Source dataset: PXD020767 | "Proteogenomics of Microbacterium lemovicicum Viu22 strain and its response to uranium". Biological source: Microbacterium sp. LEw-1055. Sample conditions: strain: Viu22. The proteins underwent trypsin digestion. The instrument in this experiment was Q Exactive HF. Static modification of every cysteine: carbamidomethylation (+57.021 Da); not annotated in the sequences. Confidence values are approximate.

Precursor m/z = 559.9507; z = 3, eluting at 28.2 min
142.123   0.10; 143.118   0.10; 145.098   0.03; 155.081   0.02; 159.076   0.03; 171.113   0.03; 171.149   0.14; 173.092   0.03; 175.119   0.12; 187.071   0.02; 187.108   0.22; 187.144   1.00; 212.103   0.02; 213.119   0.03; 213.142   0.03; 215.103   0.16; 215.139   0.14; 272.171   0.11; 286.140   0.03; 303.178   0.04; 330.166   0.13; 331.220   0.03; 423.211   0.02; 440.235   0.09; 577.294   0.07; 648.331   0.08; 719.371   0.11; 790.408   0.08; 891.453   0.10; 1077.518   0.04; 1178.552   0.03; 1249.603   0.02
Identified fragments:
- 175.119: y1 +R
- 303.178: y2 +Q
- 440.235: y3 +H
- 577.294: y4 +H
- 648.331: y5 +A
- 719.371: y6 +A
- 790.408: y7 +A
- 891.453: y8 +T
- 1077.518: y10 +GE
- 1178.552: y11 +T
- 1249.603: y12 +A
- 215.139: b2 +TI
- 330.166: b3 +D
- 423.211: y3-NH3
- 187.144: a2
- 143.118: internal-VA-CO
- 145.098: internal-AT-CO
- 155.081: internal-AT-H2O
- 159.076: internal-TG
- 171.113: internal-VA
- 173.092: internal-AT
- 187.071: internal-GE
- 187.108: internal-DV-CO
- 215.103: internal-DV
- 286.140: internal-DVA
ID: TIDVATGETAAAHHQR - 0.99
Modifications: none | Formula: C69H112N24O25 | Precursor error: +4.3 ppm | Bonds covered: 13 of 15 | Stretches of unproven order: T1-I2, G7-E8